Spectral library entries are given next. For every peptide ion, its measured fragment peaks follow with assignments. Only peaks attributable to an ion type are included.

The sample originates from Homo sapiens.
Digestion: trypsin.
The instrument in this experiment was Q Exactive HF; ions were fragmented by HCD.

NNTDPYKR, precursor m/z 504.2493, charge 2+
158.093	10	y1-NH3
175.120	53	y1
201.099	3	a2
212.067	14	b2-NH3
229.094	10	b2
282.169	13	y4^2+
286.186	3	y2-NH3
303.214	3	y2
313.115	3	b3-NH3
390.204	3	y6^2+
466.276	7	y3
495.734	3	parent-NH3^2+
546.303	4	y4-NH3
563.332	100	y4
678.356	12	y5
779.407	10	y6
Reliability: confident, 99%

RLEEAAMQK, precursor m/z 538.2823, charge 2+
129.103	100	y1-H2O
130.087	26	y1-NH3
147.113	35	y1
257.162	14	y2-H2O
258.145	30	y2-NH3
275.172	5	y2
399.238	6	b3
406.214	3	y3
528.279	20	b4
529.772	12	parent-NH3^2+
582.293	8	b5-NH3
599.317	31	b5
642.358	31	a6
653.330	12	b6-NH3
670.354	86	b6
773.400	53	a7
801.395	59	b7
901.459	18	a8
929.460	19	b8
Reliability: confident, 99%

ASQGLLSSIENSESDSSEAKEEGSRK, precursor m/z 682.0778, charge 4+
129.103	87	y1-H2O
130.087	50	y1-NH3
141.066	23	b2-H2O
147.113	78	y1
159.077	34	b2
273.121	24	internal SQG
299.172	37	internal QGL
344.158	22	b4
429.247	26	a5
447.271	59	y4
457.243	39	b5
517.265	22	y9^2+
552.309	22	b6-H2O
570.332	50	b6
576.313	67	y5
604.301	78	y11^2+
661.815	40	y12^2+
696.325	25	y13-H2O^2+
696.818	27	y13-NH3^2+
726.377	22	b8-H2O
760.846	45	y14-H2O^2+
769.852	74	y14^2+
813.366	100	y15^2+
833.447	78	y7
861.383	41	y16-H2O^2+
861.881	71	y16-NH3^2+
870.388	96	y16^2+
904.488	68	y8
925.906	53	y17-H2O^2+
926.403	76	y17-NH3^2+
934.910	63	y17^2+
1033.525	26	y9
1034.977	24	y19^2+
1102.540	41	y10-H2O
1120.555	68	y10
1207.594	42	y11
1409.665	29	y13
Reliability: confident, 98%

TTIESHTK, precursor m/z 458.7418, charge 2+
129.103	73	y1-H2O
130.087	100	y1-NH3
147.113	41	y1
175.108	55	a2
185.093	21	b2-H2O
203.103	45	b2
248.161	23	y2
298.178	7	b3-H2O
308.136	8	internal SHT-H2O
326.147	10	internal SHT
336.131	10	internal ESH-H2O
354.140	7	internal ESH
367.210	19	y3-H2O
385.221	25	y3
454.243	18	y4-H2O
455.191	8	internal ESHT
467.227	9	internal IESH
472.252	63	y4
583.280	46	y5-H2O
601.297	77	y5
696.371	29	y6-H2O
714.380	85	y6
Reliability: confident, 99%

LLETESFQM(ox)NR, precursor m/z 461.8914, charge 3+
120.081	100	immonium F
158.093	5	y1-NH3
175.120	19	y1
199.181	39	a2
227.176	19	b2
272.137	9	y2-NH3
289.162	15	y2
318.129	6	internal TES
326.173	7	internal LET-H2O
344.183	6	internal LET
356.218	5	b3
372.199	31	y3-CH4SO
419.172	3	y3-NH3
436.199	29	y3
439.256	3	b4-H2O
500.259	52	y4-CH4SO
546.246	3	y4-H2O
547.230	15	y4-NH3
564.257	31	y4
647.326	15	y5-CH4SO
655.334	3	b6-H2O
711.327	6	y5
734.360	17	y6-CH4SO
798.354	7	y6
863.402	5	y7-CH4SO
964.454	3	y8-CH4SO
Reliability: confident, 99%

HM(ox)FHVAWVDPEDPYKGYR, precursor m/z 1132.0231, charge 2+
175.119	3	y1
209.140	2	internal HV-CO
221.104	6	b2-CH4SO
233.129	1	internal PY-CO
237.135	2	internal HV
257.140	2	internal FH-CO
261.124	1	internal PY
285.102	8	b2
285.135	5	internal FH
308.173	1	internal HVA
368.172	7	b3-CH4SO
384.204	4	internal FHV
389.220	1	internal PYK
395.204	4	y3
414.161	2	b3-H2O
432.170	5	b3
455.241	2	internal FHVA
505.231	5	b4-CH4SO
523.298	2	y4
531.237	1	internal M(ox)FHV
541.233	4	a4
569.229	6	b4
604.300	10	b5-CH4SO
640.303	7	a5
668.298	7	b5
675.337	7	b6-CH4SO
739.334	5	b6
766.391	5	y6-NH3
783.416	100	y6
861.418	5	b7-CH4SO
881.422	1	y7-NH3
897.423	1	a7
898.439	5	y7
916.443	1	y15^2+
925.416	3	b7
960.484	4	b8-CH4SO
1024.484	2	b8
1075.513	12	b9-CH4SO
1100.028	6	parent-CH4SO^2+
1107.517	2	y9-NH3
1124.539	51	y9
1139.511	6	b9
1239.567	5	y10
1338.637	4	y11
1416.636	5	b12-CH4SO
1480.634	2	b12
1524.719	6	y12
1595.753	10	y13
1694.817	3	y14
1831.887	2	y15
Reliability: confident, 99%